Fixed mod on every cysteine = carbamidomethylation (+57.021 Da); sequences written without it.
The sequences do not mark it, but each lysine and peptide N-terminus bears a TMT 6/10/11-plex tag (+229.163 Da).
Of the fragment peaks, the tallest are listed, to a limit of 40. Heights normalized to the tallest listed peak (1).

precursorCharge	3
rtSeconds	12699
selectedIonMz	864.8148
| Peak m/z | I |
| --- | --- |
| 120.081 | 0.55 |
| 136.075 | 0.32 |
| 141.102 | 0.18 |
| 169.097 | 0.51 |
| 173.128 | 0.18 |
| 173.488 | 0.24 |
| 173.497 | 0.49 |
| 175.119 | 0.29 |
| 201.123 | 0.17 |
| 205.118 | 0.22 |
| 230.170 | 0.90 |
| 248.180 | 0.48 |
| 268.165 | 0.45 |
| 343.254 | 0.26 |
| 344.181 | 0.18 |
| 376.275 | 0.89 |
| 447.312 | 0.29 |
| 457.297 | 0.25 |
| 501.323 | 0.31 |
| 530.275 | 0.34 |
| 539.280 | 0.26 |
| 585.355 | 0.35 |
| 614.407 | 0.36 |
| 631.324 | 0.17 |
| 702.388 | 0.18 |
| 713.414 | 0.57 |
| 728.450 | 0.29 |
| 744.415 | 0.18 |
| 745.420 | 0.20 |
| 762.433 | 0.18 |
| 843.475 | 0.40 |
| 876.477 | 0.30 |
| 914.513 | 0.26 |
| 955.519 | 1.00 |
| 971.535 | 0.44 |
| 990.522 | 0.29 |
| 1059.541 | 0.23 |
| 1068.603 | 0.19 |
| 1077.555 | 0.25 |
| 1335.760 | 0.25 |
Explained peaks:
  175.119 y_1
  230.170 cleaved tag
  268.165 internal-PAV
  343.254 b_1
  501.323 b_3
  614.407 b_4
  728.450 b_5
  843.475 b_6
  914.513 b_7
  955.519 y_8
  971.535 b_8
  1068.603 y_9
  1335.760 y_12
Top hit: ISAINDAGVGEPAVIPNVEIVER via the M+1 peak (90%)
Mods: only the fixed ones; Chemical formula: C111[13C]4H192N29[15N]O37; Intensity explained: 39%; Neutral mass: 2591.423 Da (M+1 peak); Residues whose order the peaks leave open: S2-A3, V9-E11, P12-V14, P16-E22
Further peaks fit a co-eluting peptide: NIQQYNSFVSLSV (2+, m/z 864.46): y_2 205.118, b_2 457.297, b_3 585.355, b_4 713.414, b_5 876.477, b_6 990.522, b_7 1077.555

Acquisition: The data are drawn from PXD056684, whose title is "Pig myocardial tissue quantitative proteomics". Sample species: Sus scrofa domesticus. The sample: strain: Large White; material: myocardial tissue. For digestion, trypsin was used. Spectra from Orbitrap Fusion, fragmentation method HCD.